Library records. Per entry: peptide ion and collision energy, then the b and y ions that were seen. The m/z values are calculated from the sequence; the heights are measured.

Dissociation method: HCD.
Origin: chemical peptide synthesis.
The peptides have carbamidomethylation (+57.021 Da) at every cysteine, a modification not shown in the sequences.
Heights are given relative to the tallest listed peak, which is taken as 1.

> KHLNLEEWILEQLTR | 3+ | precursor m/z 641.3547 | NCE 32
1276.705	0.02 "b10"
1187.642	0.02 "y9"
1163.621	0.13 "b9"
1058.599	0.06 "y8"
1050.537	0.35 "b8"
872.520	0.27 "y7"
864.457	0.26 "b7"
759.436	1.00 "y6"
735.415	0.06 "b6"
646.352	0.59 "y5"
638.856	0.02 "b10(2+)"
606.372	0.04 "b5"
582.314	0.08 "b9(2+)"
525.772	0.18 "b8(2+)"
517.309	0.29 "y4"
493.288	0.02 "b4"
432.732	0.04 "b7(2+)"
389.251	0.09 "y3"
380.222	0.04 "y6(2+)"
379.245	0.03 "b3"
276.167	0.10 "y2"
266.161	0.03 "b2"
175.119	0.06 "y1"

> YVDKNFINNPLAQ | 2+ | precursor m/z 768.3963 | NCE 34
1389.716	0.03 "b12"
1318.679	0.04 "b11"
1273.654	0.05 "y11"
1205.595	0.03 "b10"
1108.542	1.00 "b9"
994.499	0.44 "b8"
880.456	0.40 "b7"
767.372	0.42 "b6"
637.330	0.14 "y11(2+)"
620.304	0.32 "b5"
603.301	0.40 "b10(2+)"
554.775	0.88 "b9(2+)"
542.293	0.06 "y5"
506.261	0.17 "b4"
497.753	0.24 "b8(2+)"
440.732	0.03 "b7(2+)"
428.250	0.72 "y4"
378.166	0.17 "b3"
331.198	0.06 "y3"
263.139	0.68 "b2"
218.114	0.73 "y2"
147.076	0.84 "y1"

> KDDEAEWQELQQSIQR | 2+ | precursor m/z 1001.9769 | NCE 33
1515.755	0.09 "y12"
1444.718	0.25 "y11"
1315.675	0.78 "y10"
1244.543	0.06 "b10"
1129.596	0.94 "y9"
1001.537	1.00 "y8"
874.358	0.31 "b7"
872.495	0.78 "y7"
759.411	0.72 "y6"
688.278	0.56 "b6"
631.352	0.53 "y5"
559.236	0.31 "b5"
503.294	0.62 "y4"
488.199	0.25 "b4"
416.262	0.22 "y3"
359.156	0.41 "b3"
303.178	0.38 "y2"
244.129	0.34 "b2"
175.119	0.75 "y1"

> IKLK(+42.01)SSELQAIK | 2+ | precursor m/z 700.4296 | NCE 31
1253.746	0.08 "b11"
1158.673	1.00 "y10"
1140.662	0.25 "b10"
1069.625	0.08 "b9"
1045.589	0.57 "y9"
941.567	0.09 "b8"
875.483	0.74 "y8"
828.483	0.11 "b7"
788.451	0.20 "y7"
701.419	0.05 "y6"
699.440	0.02 "b6"
643.888	0.83 "y11(2+)"
627.377	0.02 "b11(2+)"
612.408	0.04 "b5"
579.840	0.15 "y10(2+)"
572.377	0.11 "y5"
570.835	0.14 "b10(2+)"
535.316	0.07 "b9(2+)"
525.376	0.12 "b4"
523.298	0.04 "y9(2+)"
471.287	0.03 "b8(2+)"
459.293	0.09 "y4"
414.745	0.02 "b7(2+)"
355.270	0.19 "b3"
331.234	0.14 "y3"
260.197	0.13 "y2"
242.186	0.39 "b2"
147.113	0.18 "y1"

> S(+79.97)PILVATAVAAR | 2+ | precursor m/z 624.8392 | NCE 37
984.620	0.08 "y10"
871.536	1.00 "y9"
758.452	0.68 "y8"
659.383	0.60 "y7"
588.346	0.17 "y6"
491.227	0.03 "b4"
487.299	0.06 "y5"
416.262	0.04 "y4"
378.142	0.38 "b3"
317.193	0.03 "y3"
265.058	0.03 "b2"
246.156	0.02 "y2"
175.119	0.19 "y1"

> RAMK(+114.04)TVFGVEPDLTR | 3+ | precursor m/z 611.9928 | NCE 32
1233.641	0.07 "b10"
1132.600	0.04 "y10"
1104.598	0.04 "b9"
1033.531	0.57 "y9"
1005.530	0.12 "b8"
948.508	0.05 "b7"
886.463	0.61 "y8"
830.430	0.06 "b14(2+)"
829.441	0.17 "y7"
801.440	0.23 "b6"
730.373	0.41 "y6"
702.372	0.11 "b5"
601.330	1.00 "y5"
552.803	0.03 "b9(2+)"
504.278	0.12 "y4"
503.269	0.04 "b8(2+)"
401.224	0.04 "b6(2+)"
389.251	0.23 "y3"
359.186	0.07 "b3"
351.689	0.02 "b5(2+)"
301.169	0.13 "y5(2+)"
276.167	0.08 "y2"
175.119	0.09 "y1"

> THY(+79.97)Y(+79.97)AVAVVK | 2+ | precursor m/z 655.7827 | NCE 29
1164.453	0.22 "b9"
1072.452	0.63 "y8"
1065.384	0.78 "b8"
966.316	1.00 "b7"
895.279	0.46 "b6"
829.422	0.14 "y7"
796.210	0.27 "b5"
725.173	0.12 "b4"
605.259	0.56 "y9(2+)"
533.196	0.06 "b8(2+)"
483.662	0.18 "b7(2+)"
482.144	0.14 "b3"
448.143	0.07 "b6(2+)"
416.287	0.25 "y4"
345.250	0.20 "y3"
246.181	0.70 "y2"
239.114	0.44 "b2"
147.113	0.60 "y1"

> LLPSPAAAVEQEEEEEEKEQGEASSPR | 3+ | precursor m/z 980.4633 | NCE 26
1604.703	0.04 "y14"
1475.661	0.04 "y13"
1357.107	1.00 "y25(2+)"
1346.618	0.04 "y12"
1308.581	0.19 "y24(2+)"
1265.065	0.98 "y23(2+)"
1217.576	0.07 "y11"
1216.538	0.19 "y22(2+)"
1181.020	0.40 "y21(2+)"
1145.501	0.51 "y20(2+)"
1109.983	0.44 "y19(2+)"
1088.533	0.07 "y10"
1060.448	0.49 "y18(2+)"
995.927	0.09 "y17(2+)"
960.438	0.12 "y9"
931.898	0.05 "y16(2+)"
867.377	0.04 "y15(2+)"
831.396	0.12 "y8"
802.855	0.04 "y14(2+)"
738.334	0.04 "y13(2+)"
703.337	0.16 "y7"
673.813	0.04 "y12(2+)"
646.315	0.04 "y6"
609.291	0.04 "y11(2+)"
544.770	0.05 "y10(2+)"
517.273	0.09 "y5"
446.236	0.04 "y4"
411.260	0.04 "b4"
359.204	0.04 "y3"
272.172	0.04 "y2"
227.175	0.19 "b2"
175.119	0.05 "y1"

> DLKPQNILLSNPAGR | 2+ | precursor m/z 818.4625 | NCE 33
1279.712	1.00 "y12"
1236.695	0.01 "b11"
1182.659	0.05 "y11"
1054.600	0.16 "y10"
1035.620	0.01 "b9"
940.557	0.10 "y9"
922.536	0.02 "b8"
827.473	0.33 "y8"
809.452	0.04 "b7"
760.949	0.06 "y14(2+)"
714.389	0.19 "y7"
704.407	0.22 "y13(2+)"
640.359	0.24 "y12(2+)"
601.305	0.19 "y6"
582.325	0.02 "b5"
514.273	0.06 "y5"
400.230	0.15 "y4"
232.140	0.02 "y2"
229.118	0.06 "b2"
175.119	0.04 "y1"

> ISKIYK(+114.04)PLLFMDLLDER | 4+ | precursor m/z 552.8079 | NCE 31
1170.724	0.10 "b9"
1151.577	0.04 "y9"
1057.641	0.17 "b8"
1038.492	0.09 "y8"
944.556	0.04 "b7"
891.424	0.34 "y7"
847.504	0.29 "b6"
838.976	0.10 "b13(2+)"
782.434	0.41 "b12(2+)"
760.384	0.80 "y6"
724.920	0.10 "b11(2+)"
699.047	0.28 "y16(3+)"
681.360	0.05 "y11(2+)"
659.400	0.38 "b10(2+)"
645.357	0.41 "y5"
605.366	0.23 "b5"
585.866	0.29 "b9(2+)"
532.273	1.00 "y4"
529.324	0.08 "b8(2+)"
442.302	0.12 "b4"
419.188	1.00 "y3"
329.218	0.08 "b3"
323.182	0.06 "y5(2+)"
304.162	0.78 "y2"
266.640	0.12 "y4(2+)"
201.123	0.23 "b2"
175.119	0.23 "y1"

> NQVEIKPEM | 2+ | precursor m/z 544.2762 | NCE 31
845.444	0.59 "y7"
809.452	0.04 "b7"
746.375	0.49 "y6"
617.333	0.22 "y5"
504.249	0.43 "y4"
471.220	0.10 "b4"
376.154	0.58 "y3"
342.177	0.18 "b3"
279.101	0.02 "y2"
243.109	1.00 "b2"
150.058	0.11 "y1"

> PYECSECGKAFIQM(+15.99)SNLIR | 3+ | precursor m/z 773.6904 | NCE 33
1553.793	0.07 "y13"
1393.762	0.13 "y12"
1208.646	0.35 "y10"
1182.455	0.13 "b10"
1137.609	0.52 "y9"
1111.506	0.31 "y18(2+)"
1029.974	0.32 "y17(2+)"
990.540	0.45 "y8"
983.323	0.07 "b8"
965.453	0.34 "y16(2+)"
926.302	0.12 "b7"
885.437	0.24 "y15(2+)"
877.456	0.78 "y7"
777.400	0.13 "y13(2+)"
766.271	0.16 "b6"
749.397	0.38 "y6"
697.385	0.05 "y12(2+)"
665.266	0.15 "b11(2+)"
637.229	0.06 "b5"
602.362	0.66 "y5"
591.731	0.27 "b10(2+)"
550.197	0.18 "b4"
515.330	0.16 "y4"
439.232	0.05 "y7(2+)"
401.287	0.12 "y3"
390.166	0.64 "b3"
288.203	0.14 "y2"
261.123	1.00 "b2"
175.119	0.55 "y1"

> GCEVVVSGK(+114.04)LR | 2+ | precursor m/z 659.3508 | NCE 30
1100.642	0.20 "y9"
971.600	0.30 "y8"
872.531	0.92 "y7"
773.463	1.00 "y6"
731.339	0.02 "b7"
674.394	0.74 "y5"
644.307	0.04 "b6"
630.840	0.02 "y10(2+)"
587.362	0.26 "y4"
545.239	0.17 "b5"
530.341	0.03 "y3"
446.170	0.35 "b4"
347.102	0.54 "b3"
288.203	0.04 "y2"
218.059	0.33 "b2"
175.119	0.07 "y1"

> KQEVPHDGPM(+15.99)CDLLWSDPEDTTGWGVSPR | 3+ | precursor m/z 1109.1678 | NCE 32
1802.834	0.04 "y16"
1689.750	0.18 "y15"
1636.746	0.04 "b14"
1523.662	0.03 "b13"
1503.671	0.30 "y14"
1421.116	0.04 "y25(2+)"
1416.639	0.18 "y13"
1410.578	0.03 "b12"
1301.612	1.00 "y12"
1204.559	0.07 "y11"
1135.520	0.02 "b10"
1075.517	0.17 "y10"
1061.472	0.02 "b18(2+)"
1012.946	0.12 "b17(2+)"
960.490	0.26 "y9"
955.432	0.05 "b16(2+)"
911.916	0.11 "b15(2+)"
891.432	0.04 "b8"
859.442	0.14 "y8"
845.379	0.04 "y15(2+)"
834.410	0.16 "b7"
818.877	0.28 "b14(2+)"
762.334	0.27 "b13(2+)"
758.394	0.18 "y7"
752.339	0.01 "y14(2+)"
719.383	0.07 "b6"
708.823	0.02 "y13(2+)"
705.792	0.24 "b12(2+)"
701.373	0.07 "y6"
651.310	0.17 "y12(2+)"
648.279	0.02 "b11(2+)"
602.783	0.02 "y11(2+)"
515.294	0.21 "y5"
485.272	0.26 "b4"
458.272	0.04 "y4"
386.203	0.05 "b3"
359.204	0.18 "y3"
272.172	0.11 "y2"
257.161	0.05 "b2"
175.119	0.04 "y1"